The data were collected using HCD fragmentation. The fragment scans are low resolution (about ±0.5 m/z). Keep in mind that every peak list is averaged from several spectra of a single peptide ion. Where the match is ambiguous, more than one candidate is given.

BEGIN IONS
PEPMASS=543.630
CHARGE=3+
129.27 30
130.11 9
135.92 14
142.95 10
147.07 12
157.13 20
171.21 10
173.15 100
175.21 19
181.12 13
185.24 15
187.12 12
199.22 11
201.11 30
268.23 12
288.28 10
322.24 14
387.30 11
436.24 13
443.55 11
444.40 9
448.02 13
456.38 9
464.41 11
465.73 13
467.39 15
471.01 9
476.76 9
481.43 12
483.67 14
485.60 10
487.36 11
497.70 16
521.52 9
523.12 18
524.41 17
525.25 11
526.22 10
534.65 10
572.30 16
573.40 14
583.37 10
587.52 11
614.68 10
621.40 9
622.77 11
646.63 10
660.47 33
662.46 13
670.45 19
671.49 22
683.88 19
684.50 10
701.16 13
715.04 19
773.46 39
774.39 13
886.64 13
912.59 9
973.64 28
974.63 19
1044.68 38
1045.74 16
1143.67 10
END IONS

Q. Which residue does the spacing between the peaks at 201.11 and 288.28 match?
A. The difference is 87.17, which corresponds to serine (S), residue mass 87.03.

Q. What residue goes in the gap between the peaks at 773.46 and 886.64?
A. The residue mass of leucine or isoleucine (L/I) is 113.08, which matches the gap of 113.18.

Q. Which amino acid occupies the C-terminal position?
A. R, that is, arginine.

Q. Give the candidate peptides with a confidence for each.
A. SLSPTVASILSHNFR
ID confidence: 99%

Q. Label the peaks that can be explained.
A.
a2: 173.15
y6: 773.46
y9: 1044.68
y5: 660.47
b2: 201.11
y8: 973.64
y12++: 671.49
y13++: 715.04
y8 iso1: 974.63
y1: 175.21
y9++: 523.12
y9 iso1: 1045.74
y2: 322.24
y4: 573.40
y7: 886.64
y3: 436.24
y6 iso1: 774.39
y8++: 487.36
y6++: 387.30
b10++: 485.60
b3: 288.28
y10: 1143.67

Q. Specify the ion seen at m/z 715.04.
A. The annotation at m/z 715.04 is y13++, which stands for the last 13 residues (SPTVASILSHNFR), charge 2+.

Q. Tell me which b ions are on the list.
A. b2, b3 and b10.

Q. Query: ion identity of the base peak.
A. The peak at m/z 173.15 belongs to a2, i.e. the first 2 residues (SL), charge 1+, minus CO.

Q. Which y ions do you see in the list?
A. y1, y2, y3, y4, y5, y6, y7, y8, y9, y10, y12 and y13.